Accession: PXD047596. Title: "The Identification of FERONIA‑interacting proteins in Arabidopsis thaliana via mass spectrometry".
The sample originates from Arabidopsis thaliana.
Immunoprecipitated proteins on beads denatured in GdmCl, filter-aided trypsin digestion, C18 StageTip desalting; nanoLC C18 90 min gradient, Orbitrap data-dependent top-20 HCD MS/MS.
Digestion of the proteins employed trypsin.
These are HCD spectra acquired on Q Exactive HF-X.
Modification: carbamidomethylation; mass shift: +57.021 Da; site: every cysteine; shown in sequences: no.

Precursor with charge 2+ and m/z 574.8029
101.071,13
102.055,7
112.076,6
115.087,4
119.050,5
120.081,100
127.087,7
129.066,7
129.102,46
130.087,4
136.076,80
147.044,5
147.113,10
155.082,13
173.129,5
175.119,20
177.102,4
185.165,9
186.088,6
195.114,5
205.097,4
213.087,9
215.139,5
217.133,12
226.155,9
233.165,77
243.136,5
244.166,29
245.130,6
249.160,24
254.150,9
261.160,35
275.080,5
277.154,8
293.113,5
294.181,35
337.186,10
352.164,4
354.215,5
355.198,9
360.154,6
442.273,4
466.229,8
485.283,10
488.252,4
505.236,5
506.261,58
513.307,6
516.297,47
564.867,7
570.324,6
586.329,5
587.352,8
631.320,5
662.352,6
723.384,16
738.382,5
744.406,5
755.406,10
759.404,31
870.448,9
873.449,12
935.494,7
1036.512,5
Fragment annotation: 147.113 y1, 294.181 y2, 506.261 y4, 662.352 y6, 759.404 y7, 261.160 b2, 129.102 y1-H2O, 130.087 y1-NH3, 277.154 y2-NH3, 488.252 y4-H2O, 233.165 a2, 254.150 int(PGV), 360.154 int(PDF), 466.229 int(PGVPD), 102.055 immonium E, 120.081 immonium F
Sequence: FLEPGVPDFK (0.99)
Modifications: none
Chemical formula: C56H81N11O15
Monoisotopic mass: 1147.5914 Da
Precursor mass error: -0.1 ppm
Explained intensity: 47%
Bonds covered: 6 of 9
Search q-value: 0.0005
Neutral mass: 1147.591 Da
Order not shown by the fragments: F1-L2, G5-V6, P7-D8